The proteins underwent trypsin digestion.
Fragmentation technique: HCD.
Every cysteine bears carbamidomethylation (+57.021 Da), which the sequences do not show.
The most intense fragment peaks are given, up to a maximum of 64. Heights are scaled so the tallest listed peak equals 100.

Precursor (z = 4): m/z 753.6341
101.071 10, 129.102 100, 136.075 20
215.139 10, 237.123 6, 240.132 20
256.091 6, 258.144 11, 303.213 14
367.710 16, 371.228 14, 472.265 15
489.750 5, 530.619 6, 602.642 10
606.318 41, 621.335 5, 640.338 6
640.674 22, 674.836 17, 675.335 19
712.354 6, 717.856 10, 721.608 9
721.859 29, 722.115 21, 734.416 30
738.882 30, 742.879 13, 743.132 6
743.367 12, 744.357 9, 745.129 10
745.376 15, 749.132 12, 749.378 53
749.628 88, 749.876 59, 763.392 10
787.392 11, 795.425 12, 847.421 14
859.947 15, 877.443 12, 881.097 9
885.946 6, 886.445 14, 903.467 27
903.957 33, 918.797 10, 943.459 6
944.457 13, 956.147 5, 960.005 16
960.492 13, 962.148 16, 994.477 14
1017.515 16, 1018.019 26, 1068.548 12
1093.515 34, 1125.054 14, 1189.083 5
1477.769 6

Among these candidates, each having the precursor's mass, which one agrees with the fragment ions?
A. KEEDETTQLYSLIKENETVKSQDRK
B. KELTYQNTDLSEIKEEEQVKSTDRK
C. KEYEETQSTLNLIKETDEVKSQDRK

Candidate B: KELTYQNTDLSEIKEEEQVKSTDRK. How many b and y ions does each candidate match? 3 for A, 26 for B and 4 for C.

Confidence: secure, 99%
Matched peaks: 129.102 [y1-H2O], 749.628 [precursor-NH3⁴⁺ 13C], 749.876 [precursor-NH3⁴⁺ 13C2], 749.378 [precursor-NH3⁴⁺], 606.318 [y5], 1093.515 [b9], 738.882 [y12²⁺], 734.416 [y6], 721.859 [y24⁴⁺ 13C], 903.467 [y15²⁺], 1018.019 [y17²⁺ 13C], 722.115 [y24⁴⁺ 13C2], 136.075 [immonium Y], 240.132 [b2-H2O], 675.335 [y11²⁺ 13C], 674.836 [y11²⁺], 960.005 [y16²⁺], 367.710 [y6²⁺], 1017.515 [y17²⁺], 472.265 [y8-H2O²⁺], 859.947 [y14²⁺], 745.376 [b6-H2O], 847.421 [y21³⁺], 303.213 [y2], 371.228 [b3], 1125.054 [y19²⁺], 749.132 [precursor-H2O⁴⁺], 795.425 [y13²⁺], 877.443 [b7], 258.144 [b2], 101.071 [immonium Q], 918.797 [y23³⁺], 763.392 [b6], 602.642 [y15³⁺], 215.139 [internal-LT], 721.608 [y24⁴⁺], 881.097 [y22³⁺], 712.354 [y18³⁺], 640.338 [y16³⁺], 530.619 [y13³⁺], 1189.083 [y20²⁺], 489.750 [b8²⁺]